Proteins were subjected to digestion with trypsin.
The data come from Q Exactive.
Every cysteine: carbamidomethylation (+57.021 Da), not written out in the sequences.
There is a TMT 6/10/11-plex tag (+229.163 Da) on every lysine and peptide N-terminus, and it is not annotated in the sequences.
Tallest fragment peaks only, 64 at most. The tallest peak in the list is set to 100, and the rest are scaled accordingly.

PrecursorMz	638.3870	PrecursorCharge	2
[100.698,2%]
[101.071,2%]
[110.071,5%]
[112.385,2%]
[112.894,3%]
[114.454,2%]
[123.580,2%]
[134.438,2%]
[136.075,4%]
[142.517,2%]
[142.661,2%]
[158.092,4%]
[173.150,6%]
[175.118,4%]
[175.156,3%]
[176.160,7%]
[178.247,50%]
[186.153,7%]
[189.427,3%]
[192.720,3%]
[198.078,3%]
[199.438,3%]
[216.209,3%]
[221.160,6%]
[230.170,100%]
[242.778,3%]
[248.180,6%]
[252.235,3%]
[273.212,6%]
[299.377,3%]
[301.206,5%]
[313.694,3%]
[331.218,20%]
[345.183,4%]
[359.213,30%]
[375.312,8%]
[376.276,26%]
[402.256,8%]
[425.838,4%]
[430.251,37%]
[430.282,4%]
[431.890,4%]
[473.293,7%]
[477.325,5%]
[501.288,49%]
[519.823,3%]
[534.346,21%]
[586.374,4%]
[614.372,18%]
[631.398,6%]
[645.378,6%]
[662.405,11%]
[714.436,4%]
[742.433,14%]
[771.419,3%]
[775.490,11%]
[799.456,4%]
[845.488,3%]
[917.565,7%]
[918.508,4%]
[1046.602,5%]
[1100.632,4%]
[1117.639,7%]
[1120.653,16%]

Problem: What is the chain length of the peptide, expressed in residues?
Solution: Peptide length = 8 residues.

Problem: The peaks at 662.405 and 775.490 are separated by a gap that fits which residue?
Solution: Gap: 113.085 | Match: leucine or isoleucine (L/I) | Residue mass: 113.084

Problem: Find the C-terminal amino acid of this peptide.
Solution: It is lysine (K).

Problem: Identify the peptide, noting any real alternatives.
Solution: EAALQGTK (confidence 0.99)

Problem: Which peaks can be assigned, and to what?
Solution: 376.28 (y1) | 477.33 (y2) | 534.35 (y3) | 662.41 (y4) | 775.49 (y5) | 917.57 (y7) | 359.21 (b1) | 430.25 (b2) | 501.29 (b3) | 614.37 (b4) | 742.43 (b5) | 799.46 (b6) | 645.38 (y4-NH3) | 331.22 (a1) | 402.26 (a2) | 473.29 (a3) | 586.37 (a4) | 714.44 (a5) | 101.07 (imm. Q) | 230.17 (whole tag)

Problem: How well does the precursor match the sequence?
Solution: The theoretical value, m/z 638.3873, yields a relative error of -0.4 ppm.

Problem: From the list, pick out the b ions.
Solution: b1, b2, b3, b4, b5 and b6.

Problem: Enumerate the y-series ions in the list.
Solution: y1, y2, y3, y4, y5 and y7.

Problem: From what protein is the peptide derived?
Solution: N-lysine methyltransferase SETD6 (SETD6, Q8TBK2), residues 320 to 327.